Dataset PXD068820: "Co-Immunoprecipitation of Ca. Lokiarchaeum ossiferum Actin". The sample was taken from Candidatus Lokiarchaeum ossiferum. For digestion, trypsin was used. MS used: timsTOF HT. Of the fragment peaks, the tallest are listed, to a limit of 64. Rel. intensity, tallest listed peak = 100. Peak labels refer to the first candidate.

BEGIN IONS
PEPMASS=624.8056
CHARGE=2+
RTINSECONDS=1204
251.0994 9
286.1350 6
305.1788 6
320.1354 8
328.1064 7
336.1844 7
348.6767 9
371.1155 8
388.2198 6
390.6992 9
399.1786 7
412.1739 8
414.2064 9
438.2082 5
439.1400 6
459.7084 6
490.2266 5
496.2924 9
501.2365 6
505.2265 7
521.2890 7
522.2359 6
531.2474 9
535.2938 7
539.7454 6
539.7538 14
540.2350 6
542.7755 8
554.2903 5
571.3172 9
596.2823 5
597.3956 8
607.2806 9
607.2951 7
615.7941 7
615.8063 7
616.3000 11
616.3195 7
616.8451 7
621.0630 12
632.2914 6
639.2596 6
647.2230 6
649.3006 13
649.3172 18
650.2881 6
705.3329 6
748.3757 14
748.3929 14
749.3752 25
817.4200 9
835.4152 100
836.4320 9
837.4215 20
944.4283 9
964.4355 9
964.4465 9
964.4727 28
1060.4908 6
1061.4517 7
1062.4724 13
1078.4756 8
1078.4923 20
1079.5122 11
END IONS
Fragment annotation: 305.1788 y3 +SAK, 649.3172 y6 +DQT, 748.3757 y7 +V, 835.4152 y8 +S, 964.4465 y9 +E, 1078.4923 y10 +N, 539.7538 y10++, 414.2064 b4, 501.2365 b5 +S, 944.4283 b9, 388.2198 y4-H2O, 632.2914 y6-NH3, 817.4200 y8-H2O, 1060.4908 y10-H2O, 531.2474 y10-NH3++, 615.8063 parent-H2O++, 616.3000 parent-NH3++
Peptide candidates:
1. GINESVDQTSAK | 99%
Modifications: none
Elemental formula: C50H85N15O22
Precursor mass error: -2.2 ppm
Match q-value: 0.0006
Source protein: DNA primase DnaG (dnaG, A0ABY6HNB0)
Protein positions: 4-15
Organism: Candidatus Lokiarchaeum
Measured neutral mass: 1247.597 Da